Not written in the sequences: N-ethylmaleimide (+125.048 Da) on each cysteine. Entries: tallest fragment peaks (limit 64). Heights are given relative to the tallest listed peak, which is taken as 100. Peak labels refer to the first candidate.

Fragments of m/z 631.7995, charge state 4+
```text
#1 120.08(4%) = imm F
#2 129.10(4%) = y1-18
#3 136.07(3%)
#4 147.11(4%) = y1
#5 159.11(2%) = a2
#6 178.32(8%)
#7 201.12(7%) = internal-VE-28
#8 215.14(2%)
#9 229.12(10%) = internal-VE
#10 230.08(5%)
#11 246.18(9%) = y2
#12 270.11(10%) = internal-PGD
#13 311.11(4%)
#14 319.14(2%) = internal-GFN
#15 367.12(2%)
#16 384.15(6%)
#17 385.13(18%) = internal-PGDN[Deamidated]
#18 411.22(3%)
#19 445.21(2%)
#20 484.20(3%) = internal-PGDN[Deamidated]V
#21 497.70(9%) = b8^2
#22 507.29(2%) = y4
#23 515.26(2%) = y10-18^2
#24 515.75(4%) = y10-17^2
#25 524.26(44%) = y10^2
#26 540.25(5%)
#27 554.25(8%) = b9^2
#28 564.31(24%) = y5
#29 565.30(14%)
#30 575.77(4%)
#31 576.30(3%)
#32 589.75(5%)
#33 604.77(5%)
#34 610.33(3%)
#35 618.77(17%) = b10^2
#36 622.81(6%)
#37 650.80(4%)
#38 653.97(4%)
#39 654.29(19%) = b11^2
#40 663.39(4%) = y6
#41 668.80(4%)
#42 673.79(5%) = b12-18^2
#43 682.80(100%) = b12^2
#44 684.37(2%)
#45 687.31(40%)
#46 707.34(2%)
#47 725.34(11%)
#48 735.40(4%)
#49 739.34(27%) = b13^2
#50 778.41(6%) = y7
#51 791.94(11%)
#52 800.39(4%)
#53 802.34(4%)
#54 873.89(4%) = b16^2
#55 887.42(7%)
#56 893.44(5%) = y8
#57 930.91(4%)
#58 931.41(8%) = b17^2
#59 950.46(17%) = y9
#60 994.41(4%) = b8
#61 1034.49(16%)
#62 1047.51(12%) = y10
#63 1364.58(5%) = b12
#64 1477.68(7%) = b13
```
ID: SVEM[Oxidation]HHEQLEAGLPGDN[Deamidated]VGFNVK 65%; or SVEMH[Oxidation]HEQLEAGLPGDN[Deamidated]VGFNVK 15%; or SVEMHH[Oxidation]EQLEAGLPGDN[Deamidated]VGFNVK 15%
Positional isomers that this scan does not fully resolve.
Neutral mass: 2523.169 Da

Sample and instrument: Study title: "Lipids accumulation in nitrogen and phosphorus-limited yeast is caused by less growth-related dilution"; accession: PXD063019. Species listed for the study: Yarrowia lipolytica and Rhodotorula toruloides. The sample: strain: IFO0880; material: cells; method: label-free data-dependent acquisition, Orbitrap Fusion Lumos. The peptides come from proteins digested with trypsin. These are HCD spectra.